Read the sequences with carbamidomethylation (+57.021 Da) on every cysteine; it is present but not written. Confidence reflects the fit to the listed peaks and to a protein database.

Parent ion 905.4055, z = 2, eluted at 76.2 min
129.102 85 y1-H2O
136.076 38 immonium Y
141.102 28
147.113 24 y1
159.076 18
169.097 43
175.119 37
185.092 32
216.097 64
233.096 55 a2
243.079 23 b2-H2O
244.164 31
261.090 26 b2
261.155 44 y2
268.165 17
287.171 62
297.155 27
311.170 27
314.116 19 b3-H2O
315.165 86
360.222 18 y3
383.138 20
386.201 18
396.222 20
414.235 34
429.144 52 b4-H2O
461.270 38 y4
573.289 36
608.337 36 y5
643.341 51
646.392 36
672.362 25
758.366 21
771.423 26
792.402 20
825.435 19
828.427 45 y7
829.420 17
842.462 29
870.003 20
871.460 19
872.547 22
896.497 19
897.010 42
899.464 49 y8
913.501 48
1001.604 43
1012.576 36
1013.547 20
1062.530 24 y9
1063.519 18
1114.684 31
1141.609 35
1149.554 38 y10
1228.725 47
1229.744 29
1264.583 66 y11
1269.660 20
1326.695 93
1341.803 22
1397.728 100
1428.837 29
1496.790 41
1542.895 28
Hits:
1) EMADVDSYAGYFTVNK (almost certain, 99%)
Formula: C80H116N18O28S; Error: +2.1 ppm; Explained intensity: 30%; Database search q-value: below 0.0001; Source protein: Carboxypeptidase (100119114, A0A7M7LNG0); Protein positions: 66-81; Precursor neutral mass: 1808.796 Da; Order not fixed by the main ion series: E1-M2, A3-V5, G10-Y11
Probably mixed in: SAGVVAGQEVAAVVAEEPK [z=2] - 159.08 is b2 | 216.10 is b3 | 244.16 is y2 | 315.17 is b4 | 414.24 is b5 | 573.29 is y5 | 771.42 is y7 | 842.46 is y8 | 913.50 is y9 | 1141.61 is y11 | 1269.66 is y12 | 1397.73 is y14 | 1496.79 is y15

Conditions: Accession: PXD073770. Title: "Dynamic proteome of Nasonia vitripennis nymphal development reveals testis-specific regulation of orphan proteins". Organism of origin: Nasonia vitripennis. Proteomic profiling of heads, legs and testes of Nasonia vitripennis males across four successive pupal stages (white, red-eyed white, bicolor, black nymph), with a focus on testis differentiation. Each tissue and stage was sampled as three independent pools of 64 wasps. For digestion, trypsin was used. Spectrometer: Q Exactive HF.